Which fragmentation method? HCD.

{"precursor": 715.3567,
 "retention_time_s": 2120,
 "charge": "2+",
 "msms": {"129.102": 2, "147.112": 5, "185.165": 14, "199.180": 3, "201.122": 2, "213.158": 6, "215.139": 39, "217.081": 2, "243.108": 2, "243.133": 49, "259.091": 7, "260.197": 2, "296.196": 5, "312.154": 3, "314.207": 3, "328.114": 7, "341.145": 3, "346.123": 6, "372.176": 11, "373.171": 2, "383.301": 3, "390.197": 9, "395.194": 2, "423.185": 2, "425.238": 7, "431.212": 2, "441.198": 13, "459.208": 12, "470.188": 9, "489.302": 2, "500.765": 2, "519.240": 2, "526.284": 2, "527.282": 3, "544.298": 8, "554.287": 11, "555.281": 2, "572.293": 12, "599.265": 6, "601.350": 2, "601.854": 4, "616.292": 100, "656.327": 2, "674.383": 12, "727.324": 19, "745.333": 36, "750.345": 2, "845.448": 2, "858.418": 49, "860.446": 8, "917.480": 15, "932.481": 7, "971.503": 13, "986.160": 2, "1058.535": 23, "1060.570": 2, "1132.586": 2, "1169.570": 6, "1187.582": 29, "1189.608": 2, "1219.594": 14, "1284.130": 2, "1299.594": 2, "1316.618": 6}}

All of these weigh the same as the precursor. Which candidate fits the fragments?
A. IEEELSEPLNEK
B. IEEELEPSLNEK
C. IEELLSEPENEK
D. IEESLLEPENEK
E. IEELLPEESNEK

D - IEESLLEPENEK. Matched b and y ions per candidate: 7 for A, 7 for B, 11 for C, 15 for D and 7 for E.

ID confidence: 99%
Ions assigned: 129.102 (y1-H2O), 147.112 (y1), 201.122 (internal SL), 215.139 (a2), 217.081 (internal ES), 243.133 (b2), 259.091 (internal EE), 296.196 (internal SLL-H2O), 314.207 (internal SLL), 328.114 (internal EES-H2O), 341.145 (internal PEN), 346.123 (internal EES), 372.176 (b3), 373.171 (y6++), 390.197 (y3), 431.212 (a4), 441.198 (b4-H2O), 459.208 (b4), 470.188 (internal EPEN), 519.240 (y4), 544.298 (a5), 572.293 (b5), 599.265 (y5-NH3), 616.292 (y5), 727.324 (y6-H2O), 745.333 (y6), 858.418 (y7), 971.503 (y8), 1058.535 (y9), 1169.570 (y10-H2O), 1187.582 (y10), 1299.594 (y11-NH3), 1316.618 (y11)